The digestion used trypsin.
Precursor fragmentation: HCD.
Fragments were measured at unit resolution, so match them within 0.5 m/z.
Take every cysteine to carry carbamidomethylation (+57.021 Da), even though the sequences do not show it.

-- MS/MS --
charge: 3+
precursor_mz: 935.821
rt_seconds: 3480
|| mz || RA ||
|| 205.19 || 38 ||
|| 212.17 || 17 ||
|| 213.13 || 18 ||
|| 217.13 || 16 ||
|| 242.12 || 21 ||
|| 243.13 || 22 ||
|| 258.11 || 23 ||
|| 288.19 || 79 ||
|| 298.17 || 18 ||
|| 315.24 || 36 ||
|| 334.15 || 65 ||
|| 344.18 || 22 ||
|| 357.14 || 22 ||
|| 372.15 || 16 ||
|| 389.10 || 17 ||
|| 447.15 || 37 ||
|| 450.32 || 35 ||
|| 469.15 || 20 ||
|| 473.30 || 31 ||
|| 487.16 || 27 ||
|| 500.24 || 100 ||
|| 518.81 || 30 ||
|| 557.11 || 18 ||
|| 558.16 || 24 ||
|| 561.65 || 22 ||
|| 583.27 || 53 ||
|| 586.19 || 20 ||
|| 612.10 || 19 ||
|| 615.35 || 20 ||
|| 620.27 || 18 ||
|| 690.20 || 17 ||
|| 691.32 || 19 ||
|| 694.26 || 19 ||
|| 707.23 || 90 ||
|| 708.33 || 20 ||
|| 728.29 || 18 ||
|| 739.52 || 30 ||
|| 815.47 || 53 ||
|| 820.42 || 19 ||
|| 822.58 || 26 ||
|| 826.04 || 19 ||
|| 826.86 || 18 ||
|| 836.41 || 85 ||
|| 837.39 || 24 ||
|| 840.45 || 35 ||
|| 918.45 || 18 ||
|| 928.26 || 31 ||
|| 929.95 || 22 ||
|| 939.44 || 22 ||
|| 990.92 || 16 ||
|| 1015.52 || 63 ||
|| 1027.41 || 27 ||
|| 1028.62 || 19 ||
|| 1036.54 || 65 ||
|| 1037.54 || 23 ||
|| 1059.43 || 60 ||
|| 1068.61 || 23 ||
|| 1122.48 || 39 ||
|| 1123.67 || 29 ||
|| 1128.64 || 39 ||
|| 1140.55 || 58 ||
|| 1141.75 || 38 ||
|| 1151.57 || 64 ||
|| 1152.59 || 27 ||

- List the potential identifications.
  GFEIIEHGGSLIQTTADTVESFGIKR
Conf.: 99%

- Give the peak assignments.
  205.19 b2
334.15 b3
447.15 b4
473.30 y4
620.27 y5
691.32 b13++
836.41 y7
837.39 y7 isotope
918.45 y8-NH3
929.95 p-H2O+++
990.92 y19++
1027.41 b10
1036.54 y9
1037.54 y9 isotope
1059.43 y20++
1122.48 b11-H2O
1140.55 b11
1141.75 b11 isotope
1151.57 y10
1152.59 y10 isotope

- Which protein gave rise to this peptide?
  Uncharacterized peptidase YqhT (yqhT, P54518), residues 64 to 89.

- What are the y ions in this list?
  y4, y5, y7, y9, y10, y19 and y20.

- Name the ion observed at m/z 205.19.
  The signal at m/z 205.19 corresponds to b2, namely the first 2 residues (GF), charge 1+.